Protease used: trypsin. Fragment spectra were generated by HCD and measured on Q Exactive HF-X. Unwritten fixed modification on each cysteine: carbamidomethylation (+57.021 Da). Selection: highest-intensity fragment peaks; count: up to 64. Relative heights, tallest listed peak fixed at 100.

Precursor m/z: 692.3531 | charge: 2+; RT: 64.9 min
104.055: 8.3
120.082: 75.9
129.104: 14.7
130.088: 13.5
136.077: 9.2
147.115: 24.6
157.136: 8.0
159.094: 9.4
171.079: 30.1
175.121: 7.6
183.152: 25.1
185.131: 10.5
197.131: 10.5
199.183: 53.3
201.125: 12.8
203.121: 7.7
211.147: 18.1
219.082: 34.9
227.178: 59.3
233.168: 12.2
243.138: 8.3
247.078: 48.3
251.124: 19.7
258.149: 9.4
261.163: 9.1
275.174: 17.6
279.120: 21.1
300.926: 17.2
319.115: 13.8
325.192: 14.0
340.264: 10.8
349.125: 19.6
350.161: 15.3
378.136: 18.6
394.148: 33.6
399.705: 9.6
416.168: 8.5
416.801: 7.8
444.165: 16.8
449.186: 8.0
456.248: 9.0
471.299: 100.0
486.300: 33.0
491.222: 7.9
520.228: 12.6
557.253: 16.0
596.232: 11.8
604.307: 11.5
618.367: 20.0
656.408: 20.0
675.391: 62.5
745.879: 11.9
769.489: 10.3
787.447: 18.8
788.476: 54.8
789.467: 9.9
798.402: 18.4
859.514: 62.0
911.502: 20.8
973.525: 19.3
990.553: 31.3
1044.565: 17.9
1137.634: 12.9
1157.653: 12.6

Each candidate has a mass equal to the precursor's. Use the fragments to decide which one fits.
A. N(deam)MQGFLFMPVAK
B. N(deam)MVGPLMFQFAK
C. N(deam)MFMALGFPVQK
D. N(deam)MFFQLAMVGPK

Answer: C

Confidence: secure, 99%
Labelled peaks: 147.115 y1 | 275.174 y2 | 471.299 y4 | 618.367 y5 | 675.391 y6 | 788.476 y7 | 859.514 y8 | 990.553 y9 | 1137.634 y10 | 247.078 b2 | 394.148 b3 | 596.232 b5 | 129.104 y1-H2O | 130.088 y1-NH3 | 258.149 y2-NH3 | 973.525 y9-NH3 | 219.082 a2 | 157.136 int. AL-CO | 185.131 int. AL | 197.131 int. PV | 251.124 int. MF-CO | 279.120 int. MF | 325.192 int. PVQ | 104.055 Imm-M | 120.082 Imm-F